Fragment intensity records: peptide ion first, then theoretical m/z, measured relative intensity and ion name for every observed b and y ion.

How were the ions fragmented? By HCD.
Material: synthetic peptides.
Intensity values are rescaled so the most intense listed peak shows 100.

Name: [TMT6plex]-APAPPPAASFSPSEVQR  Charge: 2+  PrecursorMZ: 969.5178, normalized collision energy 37
175.119 16 y(1)
301.207 100 b(1)
303.178 4 y(2)
398.260 29 b(2)
402.246 14 y(3)
469.297 81 b(3)
531.289 4 y(4)
566.350 6 b(4)
618.321 1 y(5)
638.320 8 y(12) 2+
686.846 67 y(13) 2+
715.373 19 y(6)
735.373 30 y(14) 2+
802.405 14 y(7)
831.493 3 b(7)
902.530 3 b(8)
949.474 9 y(8)
989.562 2 b(9)
1036.506 15 y(9)
1107.543 12 y(10)
1136.630 2 b(10)
1178.580 9 y(11)
1223.662 3 b(11)
1275.633 37 y(12)
1372.686 35 y(13)
1469.738 46 y(14)
1540.775 7 y(15)
1637.828 35 y(16)
1763.917 1 b(16)

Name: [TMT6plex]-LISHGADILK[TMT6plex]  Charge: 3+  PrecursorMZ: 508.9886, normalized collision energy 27
340.718 14 b(4) 2+
369.229 28 b(5) 2+
376.276 25 y(1)
404.748 23 b(6) 2+
456.338 2 b(2)
462.261 100 b(7) 2+
489.360 47 y(2)
491.798 3 y(7) 2+
518.803 36 b(8) 2+
543.370 9 b(3)
575.345 9 b(9) 2+
602.444 14 y(3)
680.429 3 b(4)
717.471 13 y(4)
788.508 4 y(5)
845.529 7 y(6)

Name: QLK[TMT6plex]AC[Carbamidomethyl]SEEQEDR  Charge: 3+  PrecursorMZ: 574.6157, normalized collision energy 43
175.119 100 y(1)
242.150 5 b(2)
290.146 42 y(2)
300.208 5 b(3) 2+
419.188 15 y(3)
547.247 28 y(4)
599.408 9 b(3)
670.445 6 b(4)
676.290 39 y(5)
740.849 27 y(10) 2+
797.391 10 y(11) 2+
805.332 22 y(6)
892.364 53 y(7)
1052.395 11 y(8)
1123.432 11 y(9)

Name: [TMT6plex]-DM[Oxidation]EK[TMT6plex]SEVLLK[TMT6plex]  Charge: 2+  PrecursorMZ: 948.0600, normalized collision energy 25
345.197 13 b(1)
376.276 58 y(1)
489.360 26 y(2)
602.444 20 y(3)
621.275 10 b(3)
637.926 19 y(7) 2+
701.512 13 y(4)
703.884 14 b(8) 2+
760.426 15 b(9) 2+
775.965 100 y(9) 2+
830.555 6 y(5)
917.587 12 y(6)
978.533 7 b(4)
1194.608 10 b(6)
1274.845 10 y(7)
1293.676 10 b(7)
1406.760 13 b(8)
1519.844 24 b(9)

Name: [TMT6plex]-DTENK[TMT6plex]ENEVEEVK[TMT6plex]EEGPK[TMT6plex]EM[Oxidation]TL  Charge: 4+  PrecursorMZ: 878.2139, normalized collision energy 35
132.102 2 y(1)
233.150 7 y(2)
345.197 93 b(1)
446.245 18 b(2)
523.798 27 b(5) 2+
575.287 36 b(3)
588.319 54 b(6) 2+
645.341 43 b(7) 2+
689.330 20 b(4)
709.862 100 b(8) 2+
744.737 17 b(13) 3+
759.396 41 b(9) 2+
787.751 29 b(14) 3+
822.089 8 y(17) 3+
823.917 59 b(10) 2+
830.765 42 b(15) 3+
849.772 16 b(16) 3+
867.989 8 y(11) 2+
888.439 70 b(11) 2+
937.973 22 b(12) 2+
963.538 8 y(6)
1020.560 22 y(7)
1044.224 6 b(19) 3+
1046.588 5 b(5)
1181.123 7 b(14) 2+
1245.644 11 b(15) 2+
1278.645 7 y(9)
1418.716 5 b(8)

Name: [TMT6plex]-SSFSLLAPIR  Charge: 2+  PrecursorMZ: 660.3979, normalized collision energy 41
175.119 100 y(1)
288.203 2 y(2)
317.202 24 b(1)
385.256 28 y(3)
404.234 20 b(2)
456.293 17 y(4)
551.303 21 b(3)
569.377 9 y(5)
638.335 80 b(4)
751.419 71 b(5)
769.493 8 y(7)
864.503 36 b(6)
916.561 2 y(8)
935.540 13 b(7)
1003.594 5 y(9)

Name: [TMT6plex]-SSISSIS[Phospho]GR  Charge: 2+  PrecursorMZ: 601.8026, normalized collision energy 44
175.119 100 y(1)
232.140 27 y(2)
317.202 32 b(1)
404.234 64 b(2)
517.318 47 b(3)
604.350 56 b(4)
691.382 43 b(5)
804.466 4 b(6)